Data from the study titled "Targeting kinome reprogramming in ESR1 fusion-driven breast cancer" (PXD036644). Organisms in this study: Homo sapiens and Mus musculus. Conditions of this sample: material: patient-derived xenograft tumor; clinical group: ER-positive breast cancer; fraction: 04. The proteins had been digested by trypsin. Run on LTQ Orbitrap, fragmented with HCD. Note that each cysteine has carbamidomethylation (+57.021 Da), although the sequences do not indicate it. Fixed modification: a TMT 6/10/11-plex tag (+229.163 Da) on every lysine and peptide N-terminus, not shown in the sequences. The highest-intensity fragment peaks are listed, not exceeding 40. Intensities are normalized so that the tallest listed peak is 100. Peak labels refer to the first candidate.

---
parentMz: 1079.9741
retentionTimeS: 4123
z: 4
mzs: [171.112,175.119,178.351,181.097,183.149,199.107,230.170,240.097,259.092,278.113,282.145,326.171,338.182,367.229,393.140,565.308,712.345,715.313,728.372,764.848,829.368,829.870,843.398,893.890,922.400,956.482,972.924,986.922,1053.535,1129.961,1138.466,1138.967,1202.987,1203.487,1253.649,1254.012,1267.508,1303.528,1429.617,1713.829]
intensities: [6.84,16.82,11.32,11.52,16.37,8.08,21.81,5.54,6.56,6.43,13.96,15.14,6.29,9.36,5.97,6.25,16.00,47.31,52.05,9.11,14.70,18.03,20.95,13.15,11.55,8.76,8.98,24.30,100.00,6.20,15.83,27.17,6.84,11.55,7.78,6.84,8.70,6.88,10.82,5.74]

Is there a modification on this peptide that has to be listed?
Negative.

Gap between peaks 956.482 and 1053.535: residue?
The gap comes to 97.053. The residue that fits is proline (P), residue mass 97.053.

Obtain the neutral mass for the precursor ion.
Take the m/z, subtract 1.00728, multiply what remains by 4, and you get 4315.867 Da.

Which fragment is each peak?
y1 at 175.119, y2 at 338.182, y4 at 565.308, y5 at 728.372, y6 at 843.398, y7 at 956.482, y8 at 1053.535, y10 at 1253.649, b1 at 367.229, b4 at 712.345, b10 at 1429.617, b10(2+) at 715.313, b11(2+) at 764.848, b12(2+) at 829.368, b13(2+) at 893.890, b14(2+) at 922.400, b15(2+) at 986.922, b18(2+) at 1138.466, b19(2+) at 1202.987, b20(2+) at 1267.508, b18-17(2+) at 1129.961, PT-28 internal at 171.112, PT-18 internal at 181.097, PT internal at 199.107, EE internal at 259.092, YN internal at 278.113, PID internal at 326.171, DYN internal at 393.140, whole tag at 230.170, b12(2+) M+1 at 829.870, b18(2+) M+1 at 1138.967, b19(2+) M+1 at 1203.487

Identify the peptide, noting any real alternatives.
#1 HTEDREEGMDVEEGEMGDEEAPTTCSIPIDYNLYR, probability 99%